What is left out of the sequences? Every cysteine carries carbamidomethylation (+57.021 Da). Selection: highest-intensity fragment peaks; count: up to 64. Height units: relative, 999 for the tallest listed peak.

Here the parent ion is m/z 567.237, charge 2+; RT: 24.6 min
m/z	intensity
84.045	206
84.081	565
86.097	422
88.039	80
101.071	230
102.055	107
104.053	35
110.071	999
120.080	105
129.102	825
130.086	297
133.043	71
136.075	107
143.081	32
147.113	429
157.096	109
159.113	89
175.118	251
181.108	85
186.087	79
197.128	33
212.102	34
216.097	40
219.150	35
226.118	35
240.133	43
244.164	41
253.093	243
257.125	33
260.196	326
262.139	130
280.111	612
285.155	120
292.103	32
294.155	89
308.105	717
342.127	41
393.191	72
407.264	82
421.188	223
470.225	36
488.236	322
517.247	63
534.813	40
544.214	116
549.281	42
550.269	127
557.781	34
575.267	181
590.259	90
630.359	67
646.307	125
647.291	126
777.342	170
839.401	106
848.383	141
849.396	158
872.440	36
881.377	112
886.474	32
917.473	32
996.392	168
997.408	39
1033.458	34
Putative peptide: HDSFGPCADK
Probability correct: 99%
Modifications: only the fixed ones | Intensity explained: 39% | Backbone bonds with an ion: 4 of 9 | Species: Mytilus edulis | Measured neutral mass: 1132.459 Da
Ions assigned: y1 +K at 147.11, y2 +D at 262.14, y5 +PCA at 590.26, y8 +SFG at 881.38, b2 +HD at 253.09, b5 +SFG at 544.21, y1-H2O at 129.10, y1-NH3 at 130.09, imm. K-NH3 at 84.08, imm. D at 88.04, imm. H at 110.07, imm. F at 120.08, imm. C(cam) at 133.04

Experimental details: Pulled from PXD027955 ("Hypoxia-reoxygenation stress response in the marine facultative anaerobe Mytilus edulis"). The sample is from Mytilus edulis. Experimental condition: material: digestive gland mitochondria; extract: phosphoprotein enrichment; treatment: hypoxia-reoxygenation (10 min anoxia, 15 min reoxygenation). The sample was digested using trypsin. Acquisition instrument: Q Exactive.